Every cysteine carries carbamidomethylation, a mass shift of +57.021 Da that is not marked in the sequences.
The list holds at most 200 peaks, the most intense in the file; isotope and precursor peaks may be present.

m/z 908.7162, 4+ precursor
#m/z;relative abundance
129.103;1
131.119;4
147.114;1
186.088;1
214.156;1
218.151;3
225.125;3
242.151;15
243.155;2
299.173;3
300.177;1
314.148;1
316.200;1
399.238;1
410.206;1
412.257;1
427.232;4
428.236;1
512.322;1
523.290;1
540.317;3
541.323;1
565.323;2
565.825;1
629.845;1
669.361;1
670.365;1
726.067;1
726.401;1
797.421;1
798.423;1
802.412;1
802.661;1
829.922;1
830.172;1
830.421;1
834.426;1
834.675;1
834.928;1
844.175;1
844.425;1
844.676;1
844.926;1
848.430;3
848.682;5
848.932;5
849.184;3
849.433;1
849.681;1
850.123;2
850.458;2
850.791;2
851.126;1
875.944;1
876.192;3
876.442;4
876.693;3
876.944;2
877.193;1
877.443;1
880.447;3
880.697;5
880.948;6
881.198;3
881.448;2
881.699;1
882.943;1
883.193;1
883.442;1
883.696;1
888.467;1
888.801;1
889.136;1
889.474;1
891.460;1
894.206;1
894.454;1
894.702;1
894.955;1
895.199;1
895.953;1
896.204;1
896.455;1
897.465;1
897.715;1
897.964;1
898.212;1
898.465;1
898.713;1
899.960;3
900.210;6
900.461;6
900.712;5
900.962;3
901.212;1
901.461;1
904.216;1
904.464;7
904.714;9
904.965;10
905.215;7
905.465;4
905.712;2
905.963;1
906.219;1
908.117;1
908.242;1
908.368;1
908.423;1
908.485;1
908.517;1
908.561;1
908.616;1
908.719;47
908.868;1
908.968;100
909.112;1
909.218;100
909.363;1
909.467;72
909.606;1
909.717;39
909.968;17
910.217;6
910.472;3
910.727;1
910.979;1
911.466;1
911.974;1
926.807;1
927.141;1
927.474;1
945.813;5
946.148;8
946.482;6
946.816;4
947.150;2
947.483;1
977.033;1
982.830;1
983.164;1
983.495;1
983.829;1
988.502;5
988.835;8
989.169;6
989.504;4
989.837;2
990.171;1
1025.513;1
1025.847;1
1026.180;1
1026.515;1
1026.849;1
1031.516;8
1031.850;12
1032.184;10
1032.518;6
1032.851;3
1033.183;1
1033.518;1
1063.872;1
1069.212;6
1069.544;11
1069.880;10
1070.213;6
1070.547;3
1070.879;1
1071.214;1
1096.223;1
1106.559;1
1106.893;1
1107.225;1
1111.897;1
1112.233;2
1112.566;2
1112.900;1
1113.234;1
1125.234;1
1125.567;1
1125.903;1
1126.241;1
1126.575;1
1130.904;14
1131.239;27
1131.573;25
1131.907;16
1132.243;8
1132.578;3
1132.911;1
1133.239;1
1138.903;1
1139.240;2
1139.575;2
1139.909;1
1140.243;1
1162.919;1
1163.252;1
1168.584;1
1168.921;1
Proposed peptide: LQGQLEQGDDTAAERLEKVYEELRATGAAAAEAK (90%)
Modified residues: none; Formula: C153H251N45O57; Calculated monoisotopic mass: 3630.8125 Da; Share of listed intensity explained: 77%; Backbone bonds with an ion: 15 of 33
Matched peaks:
129.103  y1-H2O
147.114  y1
186.088  internal QG
214.156  a2
218.151  y2
225.125  b2-NH3
242.151  b2
243.155  b2 isotope
299.173  b3
300.177  b3 isotope
314.148  internal QGQ
399.238  a4
410.206  b4-NH3
427.232  b4
428.236  b4 isotope
512.322  a5
523.290  b5-NH3
540.317  b5
541.323  b5 isotope
565.323  y12++
565.825  y12++ isotope
629.845  y13++
669.361  b6
670.365  b6 isotope
726.067  y20+++
726.401  y20+++ isotope
797.421  b7
798.423  b7 isotope
848.430  y32++++
848.682  y32++++ isotope
848.932  y32++++ 2nd isotope
849.184  y32++++ 3rd isotope
850.123  y24+++
850.458  y24+++ isotope
850.791  y24+++ 2nd isotope
851.126  y24+++ 3rd isotope
880.447  y33++++
880.697  y33++++ isotope
880.948  y33++++ 2nd isotope
881.198  y33++++ 3rd isotope
888.467  y25+++
888.801  y25+++ isotope
889.136  y25+++ 2nd isotope
889.474  y25+++ 3rd isotope
904.216  parent-H2O++++
904.464  parent-NH3++++
904.714  parent-NH3++++ isotope
904.965  parent-NH3++++ 2nd isotope
905.215  parent-NH3++++ 3rd isotope
908.719  parent++++
908.968  parent++++ isotope
909.218  parent++++ 2nd isotope
909.467  parent++++ 3rd isotope
926.807  y26+++
927.141  y26+++ isotope
927.474  y26+++ 2nd isotope
945.813  y27+++
946.148  y27+++ isotope
946.482  y27+++ 2nd isotope
946.816  y27+++ 3rd isotope
988.502  y28+++
988.835  y28+++ isotope
989.169  y28+++ 2nd isotope
989.504  y28+++ 3rd isotope
1031.516  y29+++
1031.850  y29+++ isotope
1032.184  y29+++ 2nd isotope
1032.518  y29+++ 3rd isotope
1069.212  y30+++
1069.544  y30+++ isotope
1069.880  y30+++ 2nd isotope
1070.213  y30+++ 3rd isotope
1111.897  y31+++
1112.233  y31+++ isotope
1112.566  y31+++ 2nd isotope
1112.900  y31+++ 3rd isotope
1130.904  y32+++
1131.239  y32+++ isotope
1131.573  y32+++ 2nd isotope
1131.907  y32+++ 3rd isotope
1138.903  b32+++
1139.240  b32+++ isotope
1139.575  b32+++ 2nd isotope
1139.909  b32+++ 3rd isotope

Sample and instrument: Material from Homo sapiens was analysed. Sample conditions: clinical group: histologically normal; time: fetal; material: ovary; extract: basic reversed-phase peptide fractionation; method: basic reversed-phase fractionation, LTQ Orbitrap Velos; fraction: 23. Protease: trypsin. The fragmentation method was HCD.